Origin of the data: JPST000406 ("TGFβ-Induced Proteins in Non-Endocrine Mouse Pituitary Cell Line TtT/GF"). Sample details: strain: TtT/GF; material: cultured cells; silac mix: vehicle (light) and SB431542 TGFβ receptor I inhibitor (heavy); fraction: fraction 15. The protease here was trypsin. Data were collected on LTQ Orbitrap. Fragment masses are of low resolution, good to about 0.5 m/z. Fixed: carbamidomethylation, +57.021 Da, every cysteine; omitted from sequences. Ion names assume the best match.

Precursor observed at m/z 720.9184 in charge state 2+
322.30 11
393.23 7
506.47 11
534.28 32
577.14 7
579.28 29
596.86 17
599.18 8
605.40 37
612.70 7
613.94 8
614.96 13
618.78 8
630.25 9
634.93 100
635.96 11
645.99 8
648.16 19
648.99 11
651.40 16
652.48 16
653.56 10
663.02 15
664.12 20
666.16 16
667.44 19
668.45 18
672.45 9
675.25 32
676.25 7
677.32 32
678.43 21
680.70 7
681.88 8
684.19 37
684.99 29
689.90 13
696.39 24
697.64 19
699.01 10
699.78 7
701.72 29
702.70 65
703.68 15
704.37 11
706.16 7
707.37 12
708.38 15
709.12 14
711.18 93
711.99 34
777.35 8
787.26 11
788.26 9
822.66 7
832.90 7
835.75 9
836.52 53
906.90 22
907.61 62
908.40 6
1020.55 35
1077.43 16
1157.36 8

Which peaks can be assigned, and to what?
393.23 -> a4; 506.47 -> a5; 534.28 -> b5; 605.40 -> b6; 614.96 -> y11++; 702.70 -> b7; 703.68 -> b7 13C; 836.52 -> y7; 907.61 -> y8; 1020.55 -> y9

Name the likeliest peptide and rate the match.
  VLAHLAPLFDNPK[+6.0201] (confidence 99%)

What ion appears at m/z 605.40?
That's b6 at m/z 605.40, in other words the first 6 residues (VLAHLA), charge 1+.

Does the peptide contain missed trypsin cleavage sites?
None were missed.